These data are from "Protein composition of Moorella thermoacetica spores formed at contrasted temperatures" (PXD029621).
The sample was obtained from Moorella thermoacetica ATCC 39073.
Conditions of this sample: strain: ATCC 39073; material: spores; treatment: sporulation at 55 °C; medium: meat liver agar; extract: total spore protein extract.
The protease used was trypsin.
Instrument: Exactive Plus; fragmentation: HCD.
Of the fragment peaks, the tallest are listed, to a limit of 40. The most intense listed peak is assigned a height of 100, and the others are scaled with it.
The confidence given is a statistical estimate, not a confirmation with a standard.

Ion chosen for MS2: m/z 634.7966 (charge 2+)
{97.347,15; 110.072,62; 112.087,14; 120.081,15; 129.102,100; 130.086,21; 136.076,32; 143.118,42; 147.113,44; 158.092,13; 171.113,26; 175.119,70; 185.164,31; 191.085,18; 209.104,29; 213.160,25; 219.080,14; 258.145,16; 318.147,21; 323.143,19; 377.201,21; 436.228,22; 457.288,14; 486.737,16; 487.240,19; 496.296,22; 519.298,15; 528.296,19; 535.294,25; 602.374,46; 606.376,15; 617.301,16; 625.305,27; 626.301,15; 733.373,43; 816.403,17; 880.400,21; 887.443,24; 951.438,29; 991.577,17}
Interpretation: GLM(ox)AM(ox)GAEVTEK
How sure: 99%
Precursor mass error: -0.1 ppm
Explained intensity: 40%
Bond coverage: 6 of 11
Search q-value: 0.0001
Precursor neutral mass: 1267.579 Da
Residues the ladder does not order: G1-L2, G6-V9, T10-E11
Peak identities: y1-H2O = 129.102 | y1-NH3 = 130.086 | a2 = 143.118 | y1 = 147.113 | b2 = 171.113 | y2-H2O = 258.145 | b3 = 318.147 | y3 = 377.201 | y7 = 733.373 | y8-CH4SO = 816.403 | y8 = 880.400 | y9-CH4SO = 887.443 | y9 = 951.438